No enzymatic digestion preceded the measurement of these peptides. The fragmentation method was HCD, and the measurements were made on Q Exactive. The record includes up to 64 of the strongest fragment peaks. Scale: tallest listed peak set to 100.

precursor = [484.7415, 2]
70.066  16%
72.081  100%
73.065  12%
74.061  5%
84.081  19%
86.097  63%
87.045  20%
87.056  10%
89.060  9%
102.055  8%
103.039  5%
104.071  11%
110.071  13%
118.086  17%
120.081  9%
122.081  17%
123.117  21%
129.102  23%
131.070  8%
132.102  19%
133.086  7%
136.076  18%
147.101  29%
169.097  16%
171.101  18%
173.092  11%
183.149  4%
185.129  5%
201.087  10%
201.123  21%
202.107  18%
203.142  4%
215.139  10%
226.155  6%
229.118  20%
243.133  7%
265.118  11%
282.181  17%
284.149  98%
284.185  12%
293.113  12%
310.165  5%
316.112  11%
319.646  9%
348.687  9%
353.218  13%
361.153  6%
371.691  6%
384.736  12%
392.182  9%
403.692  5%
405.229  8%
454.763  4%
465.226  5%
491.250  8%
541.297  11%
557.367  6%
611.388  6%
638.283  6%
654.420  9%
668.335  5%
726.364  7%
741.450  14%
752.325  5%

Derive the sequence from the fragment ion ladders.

At charge 2+, a precursor m/z of 484.7415 gives a neutral mass of 967.468 Da.

Starting from a proton (1.007), the b series reads from the N-terminus:
b2 293.113: +292.106 = a gap that fits E + Y (order open)
b3 392.182: +99.069 = V
b4 491.250: +99.068 = V
b5 638.283: +147.033 = M(+15.99)
b6 752.325: +114.042 = N
Gap from the last b ion to MH+ - H2O: 198.14 = a gap consistent with V + V

What the steps support is [292.106 Da]VVM[Oxidation]N[198.14 Da]; they leave the rest open.

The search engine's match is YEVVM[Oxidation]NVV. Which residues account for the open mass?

- YE: calculated 292.106, observed 292.106
- VV: calculated 198.137, observed 198.14
Calculated mass 967.468 Da; observed 967.468 Da.

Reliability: confident, 99%
Ions assigned: {"immonium V": 72.081, "immonium N": 87.056, "immonium E": 102.055, "y1": 118.086, "immonium Y": 136.076, "a2": 265.118, "b2": 293.113, "b3": 392.182, "b4": 491.250, "b5": 638.283, "b6": 752.325}